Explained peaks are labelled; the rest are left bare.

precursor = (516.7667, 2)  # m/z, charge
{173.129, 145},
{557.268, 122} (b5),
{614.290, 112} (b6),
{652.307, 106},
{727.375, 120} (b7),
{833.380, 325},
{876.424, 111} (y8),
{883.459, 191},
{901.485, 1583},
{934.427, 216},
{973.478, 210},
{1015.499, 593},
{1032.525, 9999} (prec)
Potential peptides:
- REAAEGLRM: 0.90
Modifications: none; Mass error: +0.6 ppm; Intensity explained: 76%; Bonds covered: 4 of 8; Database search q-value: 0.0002; From protein: Talin-1 (TLN1, Q9Y490); Residues: 891-899; Protein's organism: Homo sapiens

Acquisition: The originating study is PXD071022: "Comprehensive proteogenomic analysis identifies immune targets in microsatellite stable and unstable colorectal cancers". The material is from Homo sapiens. Recorded for this sample: material: primary tumor tissue (large intestine); clinical group: colorectal adenocarcinoma; extract: HLA class I peptides (W6/32 immunoprecipitation). A protease was not used on the sample before the peptides were measured. Instrument of acquisition: Orbitrap Ascend.